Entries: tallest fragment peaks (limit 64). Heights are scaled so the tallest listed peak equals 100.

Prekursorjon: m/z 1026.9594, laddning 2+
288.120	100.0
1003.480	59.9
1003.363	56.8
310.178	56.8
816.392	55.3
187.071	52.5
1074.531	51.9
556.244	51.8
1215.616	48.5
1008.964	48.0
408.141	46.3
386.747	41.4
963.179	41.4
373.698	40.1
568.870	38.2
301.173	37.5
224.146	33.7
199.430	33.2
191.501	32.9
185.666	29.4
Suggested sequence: TGEYEDGSLGEVFIDMYK
Estimated probability: 0.60
Matched peaks: 310.178 = y2 +YK, 556.244 = y4 +DM, 816.392 = y6 +FI, 288.120 = b3 +TGE, 408.141 = int(YED)

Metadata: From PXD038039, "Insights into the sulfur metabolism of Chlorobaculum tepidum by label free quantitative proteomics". Taxonomy: Chlorobaculum tepidum TLS. Conditions of this sample: material: whole cell lysate; time: 40 hours post incubation. enzyme=trypsin. Fragmentation by HCD.